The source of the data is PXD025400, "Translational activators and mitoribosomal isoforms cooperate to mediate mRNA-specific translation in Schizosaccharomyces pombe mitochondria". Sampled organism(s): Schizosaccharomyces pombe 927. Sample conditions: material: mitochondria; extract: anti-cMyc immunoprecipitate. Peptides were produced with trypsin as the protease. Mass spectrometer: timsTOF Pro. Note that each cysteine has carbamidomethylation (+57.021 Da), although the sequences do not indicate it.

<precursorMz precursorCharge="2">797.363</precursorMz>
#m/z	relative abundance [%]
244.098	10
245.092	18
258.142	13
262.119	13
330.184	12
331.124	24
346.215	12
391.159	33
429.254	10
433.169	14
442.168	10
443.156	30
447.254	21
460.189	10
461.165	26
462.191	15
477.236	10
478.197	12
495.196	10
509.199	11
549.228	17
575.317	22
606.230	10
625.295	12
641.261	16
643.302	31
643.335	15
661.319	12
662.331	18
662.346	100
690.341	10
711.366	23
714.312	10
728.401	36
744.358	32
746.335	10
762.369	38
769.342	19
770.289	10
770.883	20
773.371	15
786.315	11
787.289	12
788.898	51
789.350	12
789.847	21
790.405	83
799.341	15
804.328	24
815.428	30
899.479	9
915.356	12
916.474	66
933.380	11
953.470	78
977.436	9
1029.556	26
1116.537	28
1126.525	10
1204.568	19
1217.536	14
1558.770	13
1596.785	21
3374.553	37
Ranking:
- FNESYYQSQTAQK (confidence 0.99)
Elemental formula: C70H100N18O25
Calculated monoisotopic mass: 1592.7107 Da
Matched intensity: 43%
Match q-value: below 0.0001
Organism: Schizosaccharomyces pombe
Neutral mass: 1592.711 Da
Labelled peaks:
ion	m/z
b2-NH3	245.092
y2-NH3	258.142
b2	262.119
NES internal	331.124
y3	346.215
b3	391.159
y4-H2O	429.254
y4	447.254
b4-H2O	460.189
b4-NH3	461.165
y8++	477.236
b4	478.197
y5	575.317
b5	641.261
y6	662.346
y7-NH3	773.371
b6-H2O	786.315
b6-NH3	787.289
y7	790.405
b6	804.328
b7-NH3	915.356
y8	953.470
y9	1116.537